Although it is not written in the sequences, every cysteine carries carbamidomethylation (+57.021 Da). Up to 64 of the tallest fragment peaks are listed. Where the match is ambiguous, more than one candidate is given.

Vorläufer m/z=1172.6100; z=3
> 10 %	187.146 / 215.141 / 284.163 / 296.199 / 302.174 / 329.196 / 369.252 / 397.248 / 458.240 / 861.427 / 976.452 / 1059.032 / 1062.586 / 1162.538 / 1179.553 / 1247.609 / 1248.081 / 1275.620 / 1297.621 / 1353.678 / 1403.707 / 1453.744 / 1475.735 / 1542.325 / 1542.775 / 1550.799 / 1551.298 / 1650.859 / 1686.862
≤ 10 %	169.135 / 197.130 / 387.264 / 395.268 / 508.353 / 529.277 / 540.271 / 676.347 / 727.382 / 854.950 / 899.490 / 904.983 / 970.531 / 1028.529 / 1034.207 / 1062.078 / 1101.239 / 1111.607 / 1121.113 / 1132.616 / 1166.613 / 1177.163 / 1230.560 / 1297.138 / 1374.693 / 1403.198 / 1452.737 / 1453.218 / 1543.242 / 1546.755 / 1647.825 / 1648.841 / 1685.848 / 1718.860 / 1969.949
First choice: TLSLPVVVIVHGSQDHN[+0.9840]ATATVLWDNAFAEPGR (uncertain); TLSLPVVVIVHGSQ[+0.9840]DHNATATVLWDNAFAEPGR (uncertain)
Taxon: Homo sapiens
Precursor neutral mass: 3514.808 Da
Fragment assignments (first sequence):
mz,ion
187.146,a2
197.130,b2-18
215.141,b2
284.163,b3-18
296.199,internal PVV
302.174,b3
329.196,y3
395.268,internal PVVV
397.248,b4-18
458.240,y4
508.353,internal PVVVI
529.277,y5
676.347,y6
861.427,y8
899.490,b17^2
976.452,y9
1101.239,y31^3
1121.113,b22^2
1162.538,y10
1166.613,prec-18^3
1179.553,y22^2
1248.081,y23^2
1275.620,y11
1297.621,y24^2
1374.693,y12
1403.707,y26^2
1453.218,y27^2
1475.735,y13
1542.775,y29-17^2
1551.298,y29^2
1647.825,y15
1648.841,y15 13C
1718.860,y16

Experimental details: Sampled organism(s): Homo sapiens. The digestion used trypsin. Peptide fragmentation: HCD.